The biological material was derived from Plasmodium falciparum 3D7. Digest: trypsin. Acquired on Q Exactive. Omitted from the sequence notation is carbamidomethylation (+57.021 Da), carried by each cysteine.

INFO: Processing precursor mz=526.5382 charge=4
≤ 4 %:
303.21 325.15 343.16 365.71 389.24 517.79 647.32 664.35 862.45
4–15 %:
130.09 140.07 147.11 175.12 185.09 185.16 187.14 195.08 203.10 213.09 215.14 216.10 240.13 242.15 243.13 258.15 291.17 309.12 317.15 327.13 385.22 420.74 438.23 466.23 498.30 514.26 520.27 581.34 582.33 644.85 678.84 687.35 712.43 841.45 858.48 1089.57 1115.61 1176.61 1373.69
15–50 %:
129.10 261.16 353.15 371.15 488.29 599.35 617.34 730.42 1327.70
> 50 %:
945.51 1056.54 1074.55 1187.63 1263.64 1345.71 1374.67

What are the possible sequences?
KQQITIQSSGGLSKEEIEK 99%

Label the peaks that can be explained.
y1-H2O 129.10
y1-NH3 130.09
y1 147.11
b2-NH3 240.13
y2-H2O 258.15
b5-H2O 2+ 291.17
b3 385.22
y3 389.24
b4 498.30
b5-H2O 581.34
b5 599.35
y5 647.32
y13-H2O 2+ 687.35
b6 712.43
y7 862.45
y10 1089.57
y11 1176.61
y12 1263.64
y13-H2O 1373.69
y13-NH3 1374.67
Apparently also in the isolation window: ETGTLESQLEANKR (3+), giving y1 175.12, y2 303.21, y4 488.29, y5 617.34, y6 730.42, y7 858.48, y8 945.51, y9 1074.55, y10 1187.63, y12 1345.71